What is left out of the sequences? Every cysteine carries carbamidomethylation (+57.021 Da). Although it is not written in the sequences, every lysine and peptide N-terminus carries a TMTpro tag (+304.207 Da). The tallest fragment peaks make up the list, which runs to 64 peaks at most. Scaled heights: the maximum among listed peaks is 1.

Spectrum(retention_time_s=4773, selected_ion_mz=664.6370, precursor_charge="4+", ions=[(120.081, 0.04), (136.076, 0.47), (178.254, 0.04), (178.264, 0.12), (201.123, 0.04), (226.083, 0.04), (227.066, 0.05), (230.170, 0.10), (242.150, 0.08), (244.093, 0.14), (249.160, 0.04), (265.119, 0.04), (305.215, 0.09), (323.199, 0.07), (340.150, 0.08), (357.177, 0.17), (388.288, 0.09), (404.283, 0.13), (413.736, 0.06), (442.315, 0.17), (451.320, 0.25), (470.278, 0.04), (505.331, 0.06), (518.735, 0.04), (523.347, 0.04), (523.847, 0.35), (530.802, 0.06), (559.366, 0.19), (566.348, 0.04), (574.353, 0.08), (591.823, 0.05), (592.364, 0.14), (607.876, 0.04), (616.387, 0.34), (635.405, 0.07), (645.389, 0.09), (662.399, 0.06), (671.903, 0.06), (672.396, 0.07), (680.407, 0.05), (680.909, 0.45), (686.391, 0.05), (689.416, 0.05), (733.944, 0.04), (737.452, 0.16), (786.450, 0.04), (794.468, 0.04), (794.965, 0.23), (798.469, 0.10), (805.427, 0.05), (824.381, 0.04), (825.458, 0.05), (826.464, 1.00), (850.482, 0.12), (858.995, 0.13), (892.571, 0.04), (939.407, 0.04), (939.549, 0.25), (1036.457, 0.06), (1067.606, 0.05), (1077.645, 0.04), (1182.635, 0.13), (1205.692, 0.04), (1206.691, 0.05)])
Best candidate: VTSAYLQDIENAYKK
Certainty: 99%
PTMs: only the fixed ones
Chemical formula: C102[13C]21H198N22[15N]6O35
Mass error: +3.3 ppm
Matched intensity: 76%
Bonds covered: 13 of 14
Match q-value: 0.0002
Protein match: NADH dehydrogenase [ubiquinone] 1 alpha subcomplex subunit 10, mitochondrial (Ndufa10, Q99LC3)
Residues: 229-243
Species: Mus musculus
Peak labels: 136.076 Y immonium | 242.150 LQ internal | 244.093 QD internal | 305.215 tag ion | 357.177 LQD internal | 404.283 b1 | 442.315 y2(2+) | 451.320 y1 | 505.331 b2 | 523.847 y3(2+) | 559.366 y4(2+) | 574.353 b3-18 | 592.364 b3 | 607.876 y5-17(2+) | 616.387 y5(2+) | 645.389 b4-18 | 671.903 y6-18(2+) | 672.396 y6-17(2+) | 680.909 y6(2+) | 737.452 y7(2+) | 786.450 y8-17(2+) | 794.965 y8(2+) | 798.469 a5 | 826.464 b5 | 850.482 y9-17(2+) | 858.995 y9(2+) | 939.549 b6 | 1067.606 b7 | 1182.635 b8

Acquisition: Taxonomy: Mus musculus. Sample conditions: material: heart. Protein cleavage by trypsin. Which instrument and fragmentation? Orbitrap Fusion Lumos and HCD.